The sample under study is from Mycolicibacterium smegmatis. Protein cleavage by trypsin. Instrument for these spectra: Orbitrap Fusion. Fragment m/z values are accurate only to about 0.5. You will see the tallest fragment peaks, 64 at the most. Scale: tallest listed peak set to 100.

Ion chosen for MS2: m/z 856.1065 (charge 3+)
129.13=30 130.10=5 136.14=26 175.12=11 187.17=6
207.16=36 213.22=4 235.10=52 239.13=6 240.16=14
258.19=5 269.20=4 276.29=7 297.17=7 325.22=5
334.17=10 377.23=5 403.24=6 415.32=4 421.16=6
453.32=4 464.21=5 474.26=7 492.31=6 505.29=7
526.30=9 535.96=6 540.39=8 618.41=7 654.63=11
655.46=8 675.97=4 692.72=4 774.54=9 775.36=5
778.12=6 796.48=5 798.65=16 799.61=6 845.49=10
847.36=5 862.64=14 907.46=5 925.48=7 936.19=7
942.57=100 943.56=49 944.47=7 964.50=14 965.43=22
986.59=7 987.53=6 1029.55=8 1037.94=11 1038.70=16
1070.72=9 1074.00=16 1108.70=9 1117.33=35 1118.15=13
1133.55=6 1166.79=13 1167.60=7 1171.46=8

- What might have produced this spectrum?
  AYVSAFGFKGPDQQKPAGVLSGGER 0.99

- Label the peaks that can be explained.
  175.12 y(1), 505.29 y(5), 618.41 y(6), 774.54 y(8), 845.49 y(9), 942.57 y(10), 1070.72 y(11), 535.96 y(11)(2+), 798.65 y(16)(2+), 862.64 y(17)(2+), 936.19 y(18)(2+), 964.50 y(19)(2+), 1037.94 y(20)(2+), 1074.00 y(21)(2+), 1117.33 y(22)(2+), 1166.79 y(23)(2+), 235.10 b(2), 334.17 b(3), 421.16 b(4), 492.31 b(5), 403.24 b(4)-H2O, 474.26 b(5)-H2O, 675.97 b(13)-H2O(2+), 207.16 a(2), 136.14 Y immonium, 775.36 y(8) 13C, 943.56 y(10) 13C

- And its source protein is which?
  Energy-dependent translational throttle protein EttA (ettA, I7FI28), residues 423 to 447.